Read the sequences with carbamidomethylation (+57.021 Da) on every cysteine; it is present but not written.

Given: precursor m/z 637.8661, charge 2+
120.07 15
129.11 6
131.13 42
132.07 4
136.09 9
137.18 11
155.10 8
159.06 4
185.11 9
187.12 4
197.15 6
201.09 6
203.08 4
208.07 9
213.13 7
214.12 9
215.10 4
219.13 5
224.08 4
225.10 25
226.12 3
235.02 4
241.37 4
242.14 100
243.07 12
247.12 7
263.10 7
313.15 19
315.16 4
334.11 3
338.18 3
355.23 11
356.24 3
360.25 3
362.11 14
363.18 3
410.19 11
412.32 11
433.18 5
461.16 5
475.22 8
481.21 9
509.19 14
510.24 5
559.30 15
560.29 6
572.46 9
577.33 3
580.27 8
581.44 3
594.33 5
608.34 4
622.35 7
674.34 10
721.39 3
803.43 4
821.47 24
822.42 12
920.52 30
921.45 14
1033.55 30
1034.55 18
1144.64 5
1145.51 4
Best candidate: LQIVFDFVASK[+8.0142] (almost certain)
Modified residues: a heavy SILAC label on K11 | Backbone bonds with an ion: 7 of 10 | From protein: FAS-associated factor 1 (FAF1, Q9UNN5) | Order taken from the database: L1-I3, A9-S10
Peak identities:
120.07 15 imm. F
129.11 6 ?
131.13 42 ?
132.07 4 ?
136.09 9 ?
137.18 11 y1-H2O
155.10 8 y1
159.06 4 ?
185.11 9 ?
187.12 4 ?
197.15 6 ?
201.09 6 ?
203.08 4 ?
208.07 9 ?
213.13 7 ?
214.12 9 a2
215.10 4 ?
219.13 5 ?
224.08 4 ?
225.10 25 b2-NH3 or y2-NH3
226.12 3 ?
235.02 4 ?
241.37 4 ?
242.14 100 y2 or b2
243.07 12 ?
247.12 7 ?
263.10 7 ?
313.15 19 y3
315.16 4 ?
334.11 3 ?
338.18 3 b3-NH3
355.23 11 b3
356.24 3 b3 M+1
360.25 3 ?
362.11 14 ?
363.18 3 ?
410.19 11 ?
412.32 11 y4
433.18 5 ?
461.16 5 ?
475.22 8 ?
481.21 9 ?
509.19 14 ?
510.24 5 ?
559.30 15 y5
560.29 6 y5 M+1
572.46 9 y10-H2O^2
577.33 3 ?
580.27 8 ?
581.44 3 ?
594.33 5 ?
608.34 4 ?
622.35 7 ?
674.34 10 y6
721.39 3 ?
803.43 4 y7-H2O
821.47 24 y7
822.42 12 y7 M+1
920.52 30 y8
921.45 14 y8 M+1
1033.55 30 y9 or b9
1034.55 18 ?
1144.64 5 y10-NH3
1145.51 4 y10-NH3 M+1

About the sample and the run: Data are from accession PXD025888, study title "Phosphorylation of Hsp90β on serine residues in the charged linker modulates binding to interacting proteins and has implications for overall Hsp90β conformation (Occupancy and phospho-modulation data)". The sample derives from Homo sapiens. Spectrometer: Orbitrap Fusion. Fragments were measured at unit resolution, so match them within 0.5 m/z.